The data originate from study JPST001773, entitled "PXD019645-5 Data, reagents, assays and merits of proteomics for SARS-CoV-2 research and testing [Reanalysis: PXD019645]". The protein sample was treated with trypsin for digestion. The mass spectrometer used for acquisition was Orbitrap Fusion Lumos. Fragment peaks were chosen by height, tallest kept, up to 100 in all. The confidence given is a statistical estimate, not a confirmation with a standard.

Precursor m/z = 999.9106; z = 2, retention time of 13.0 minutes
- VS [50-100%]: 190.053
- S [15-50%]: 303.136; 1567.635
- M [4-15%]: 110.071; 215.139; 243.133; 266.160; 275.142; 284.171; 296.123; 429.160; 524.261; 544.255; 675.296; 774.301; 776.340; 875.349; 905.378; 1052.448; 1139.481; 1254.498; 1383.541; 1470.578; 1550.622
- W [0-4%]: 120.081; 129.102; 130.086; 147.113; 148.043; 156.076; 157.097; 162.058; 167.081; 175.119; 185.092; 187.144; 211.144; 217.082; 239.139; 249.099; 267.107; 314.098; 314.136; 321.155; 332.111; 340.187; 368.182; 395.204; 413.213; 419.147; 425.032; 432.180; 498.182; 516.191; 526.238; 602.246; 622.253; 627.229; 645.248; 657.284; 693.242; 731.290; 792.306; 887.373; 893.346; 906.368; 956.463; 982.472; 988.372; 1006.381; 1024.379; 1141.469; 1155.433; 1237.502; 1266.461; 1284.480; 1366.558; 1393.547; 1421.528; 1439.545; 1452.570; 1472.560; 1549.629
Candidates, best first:
1. (ac)-M(ox)IEPSEDSFETMMEHK	99%
Molecular formula: C83H127N19O32S3
Mass error: +0.5 ppm
Intensity explained: 81%
Bond coverage: 15 of 15
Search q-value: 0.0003
Observed mass: 1997.807 Da
Matched peaks: b1 at 190.053; y13 at 1567.635; b2 at 303.136; y2 at 284.171; y9 at 1139.481; internal IE at 243.133; y6 at 776.340; internal PSED at 429.160; y4 at 544.255; y8 at 1052.448; y12 at 1470.578; y5 at 675.296; internal IE-CO at 215.139; y2-H2O at 266.160; y7 at 905.378; a2 at 275.142; immonium H at 110.071; internal EPS-H2O at 296.123; y13-NH3 at 1550.622; y11 at 1383.541; y10 at 1254.498; internal PS at 185.092; y3-H2O at 395.204; y3 at 413.213; internal PS-CO at 157.097; a1 at 162.058; b3 at 432.180; internal EPS at 314.136; internal EH at 267.107; b3-CH4SO at 368.182; internal PSEDS at 516.191; y13-H2O at 1549.629; internal PS-H2O at 167.081; internal IEP at 340.187; y1 at 147.113; y7-H2O at 887.373; internal SED at 332.111; y5-H2O at 657.284; y10-NH3 at 1237.502; internal SE at 217.082; y4-H2O at 526.238; b2-CH4SO at 239.139; internal EH-H2O at 249.099; y1-NH3 at 130.086; y1-H2O at 129.102; immonium F at 120.081; y12-H2O at 1452.570; internal SED-H2O at 314.098